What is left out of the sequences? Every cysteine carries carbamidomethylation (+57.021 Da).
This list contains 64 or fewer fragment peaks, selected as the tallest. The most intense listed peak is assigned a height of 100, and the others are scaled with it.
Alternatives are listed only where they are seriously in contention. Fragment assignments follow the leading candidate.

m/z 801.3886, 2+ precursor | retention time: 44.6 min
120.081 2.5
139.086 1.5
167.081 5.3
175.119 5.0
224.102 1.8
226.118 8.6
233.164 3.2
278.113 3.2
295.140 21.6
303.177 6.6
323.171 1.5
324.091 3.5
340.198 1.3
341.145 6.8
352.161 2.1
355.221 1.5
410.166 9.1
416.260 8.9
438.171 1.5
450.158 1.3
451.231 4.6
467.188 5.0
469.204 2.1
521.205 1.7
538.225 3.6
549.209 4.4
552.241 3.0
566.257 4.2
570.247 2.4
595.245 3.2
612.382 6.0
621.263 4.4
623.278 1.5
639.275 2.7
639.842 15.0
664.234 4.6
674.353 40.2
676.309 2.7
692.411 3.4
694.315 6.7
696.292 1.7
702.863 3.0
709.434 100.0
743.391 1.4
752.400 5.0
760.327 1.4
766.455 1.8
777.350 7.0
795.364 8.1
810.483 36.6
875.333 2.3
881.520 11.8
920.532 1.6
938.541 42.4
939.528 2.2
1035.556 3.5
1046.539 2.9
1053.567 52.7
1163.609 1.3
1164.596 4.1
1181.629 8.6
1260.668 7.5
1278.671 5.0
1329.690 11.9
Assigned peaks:
y(1)	175.119
y(2)	303.177
y(3)	416.260
y(5)	612.382
y(6)	709.434
y(7)	810.483
y(8)	881.520
y(9)	938.541
y(10)	1053.567
y(11)	1181.629
y(12)	1278.671
y(12)²⁺	639.842
b(3)	324.091
b(5)	549.209
b(6)	664.234
y(6)-NH3	692.411
y(9)-H2O	920.532
y(10)-H2O	1035.556
y(11)-H2O	1163.609
y(11)-NH3	1164.596
y(12)-H2O	1260.668
y(13)-H3PO4²⁺	674.353
y(14)-H3PO4²⁺	702.863
b(2)-H2O	139.086
b(3)-H3PO4	226.118
b(4)-H3PO4	323.171
b(5)-H3PO4	451.231
b(6)-H3PO4	566.257
b(7)-H3PO4	623.278
b(8)-H3PO4	694.315
b(9)-H3PO4	795.364
b(9)-H2O	875.333
b(14)-H3PO4	1329.690
parent-H3PO4²⁺	752.400
internal PQD	341.145
internal PQDGA	469.204
Proposed sequence: VGS[Phospho]PQDGATPPVIQR - confident
Modifications: phosphorylation on S3; Formula: C65H109N20O25P; Mass error: +1.0 ppm; Matched intensity: 81%; Cleavages seen: 11 of 14; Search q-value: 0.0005; From protein: Uncharacterized protein (SMACR_01859, A0A8S8ZZR0); Species: Sordaria macrospora; Measured neutral mass: 1600.763 Da; Stretches of unproven order: V1-S3, P11-V12

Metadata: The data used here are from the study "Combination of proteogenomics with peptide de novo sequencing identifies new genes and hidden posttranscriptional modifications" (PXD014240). Sample species: Sordaria macrospora. Recorded for this sample: strain: R19027 (wild type); genotype: wild type; genome: PRJNA391581; material: mycelium; time: 7 days; medium: BMM liquid medium; method: trypsin digestion, pH 8. Protein digestion was performed with trypsin.